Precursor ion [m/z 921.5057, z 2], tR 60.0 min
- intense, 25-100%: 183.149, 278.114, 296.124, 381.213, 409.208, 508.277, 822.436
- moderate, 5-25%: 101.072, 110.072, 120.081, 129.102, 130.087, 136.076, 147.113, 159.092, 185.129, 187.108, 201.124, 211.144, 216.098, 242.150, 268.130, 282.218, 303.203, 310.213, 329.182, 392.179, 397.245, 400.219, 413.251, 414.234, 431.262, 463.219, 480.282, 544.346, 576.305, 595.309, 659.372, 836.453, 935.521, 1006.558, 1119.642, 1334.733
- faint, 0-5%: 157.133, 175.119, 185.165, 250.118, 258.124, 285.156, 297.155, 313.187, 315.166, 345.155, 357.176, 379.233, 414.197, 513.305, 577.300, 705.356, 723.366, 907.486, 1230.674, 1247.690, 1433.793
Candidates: {"[-17.0265]-QSPLVSQLALYDIQGVK": "very strong, 99%"}
Chemical formula: C84H136N20O26; Theoretical neutral mass: 1840.9935 Da; Precursor mass error: +1.8 ppm; Matched intensity: 91%; Order not shown by the fragments: Q1-P3, G15-V16
Marked peaks:
b4 409.208
b3 296.124
a4 381.213
b5 508.277
b3-H2O 278.114
internal PL-CO 183.149
y7 822.436
y9 1006.558
y5 544.346
y3 303.203
y12 1334.733
y4 431.262
a5 480.282
y6 659.372
y1 147.113
internal PL 211.144
y1-H2O 129.102
y8 935.521
b8 836.453
imm(Y) 136.076
y10 1119.642
internal SQ 216.098
y1-NH3 130.087
internal SQLA 400.219
internal SQL 329.182
b6 595.309
y4-NH3 414.234
internal PLV 310.213
internal QL 242.150
y4-H2O 413.251
internal ALYD 463.219
internal LA 185.129
b4-NH3 392.179
internal VS 187.108
imm(Q) 101.072
internal SPLV 397.245
a3 268.130
internal DIQG 414.197
b7 723.366
internal QGV 285.156
internal LA-CO 157.133
internal VSQ 315.166
b6-H2O 577.300
internal QLA 313.187
y11-NH3 1230.674
b9 907.486
internal VSQ-H2O 297.155
b7-H2O 705.356
y11 1247.690
y13 1433.793
internal DIQ 357.176

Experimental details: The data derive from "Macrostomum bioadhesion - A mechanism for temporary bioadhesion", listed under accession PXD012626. The biological material was derived from Macrostomum lignano. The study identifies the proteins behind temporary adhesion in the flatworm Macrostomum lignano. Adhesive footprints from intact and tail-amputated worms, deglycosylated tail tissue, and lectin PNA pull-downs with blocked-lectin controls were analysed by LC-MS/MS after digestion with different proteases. Experimental condition: strain: DV1. Digestion was done with trypsin. Instrument: Q Exactive (fragmentation by HCD).